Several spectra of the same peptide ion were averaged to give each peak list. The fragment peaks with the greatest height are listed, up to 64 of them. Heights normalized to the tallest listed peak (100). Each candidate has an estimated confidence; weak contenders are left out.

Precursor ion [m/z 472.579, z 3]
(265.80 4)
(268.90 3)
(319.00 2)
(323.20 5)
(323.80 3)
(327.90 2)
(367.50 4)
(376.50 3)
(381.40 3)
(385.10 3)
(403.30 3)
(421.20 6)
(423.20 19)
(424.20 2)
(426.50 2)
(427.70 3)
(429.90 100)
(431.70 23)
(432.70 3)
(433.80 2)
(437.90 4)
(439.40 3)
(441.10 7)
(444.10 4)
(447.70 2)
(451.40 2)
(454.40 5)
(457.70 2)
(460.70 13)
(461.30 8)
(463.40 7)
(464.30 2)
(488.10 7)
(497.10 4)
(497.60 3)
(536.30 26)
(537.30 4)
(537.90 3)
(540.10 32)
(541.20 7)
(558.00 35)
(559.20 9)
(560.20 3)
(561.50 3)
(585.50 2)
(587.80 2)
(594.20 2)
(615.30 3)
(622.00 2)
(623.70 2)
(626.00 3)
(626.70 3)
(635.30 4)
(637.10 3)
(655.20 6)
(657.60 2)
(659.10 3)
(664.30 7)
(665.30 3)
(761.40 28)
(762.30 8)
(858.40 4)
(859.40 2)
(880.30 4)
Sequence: VPETMPPQLFEK, probability 99%
PTMs: none
Formula: C65H102N14O19S
Monoisotopic mass: 1414.7166 Da
Share of listed intensity explained: 64%
Backbone bonds with an ion: 5 of 11
Source protein: NAD(P)H dehydrogenase (quinone) (wrbA, P0A8G6)
Taxon: Escherichia coli
Order not fixed by the main ion series: V1-M5, F10-K12
Assignments: 423.20 [y3], 536.30 [y4], 664.30 [y5], 761.40 [y6], 858.40 [y7], 429.90 [y7^2], 558.00 [b5], 655.20 [b6], 880.30 [b8], 540.10 [b5-18], 431.70 [b8-18^2], 424.20 [y3 M+1], 537.30 [y4 M+1], 541.20 [b5-18 M+1], 665.30 [y5 M+1], 762.30 [y6 M+1], 859.40 [y7 M+1]

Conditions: Sample organism: Escherichia coli. The fragmentation method was CID. Fragment m/z values are accurate only to about 0.5.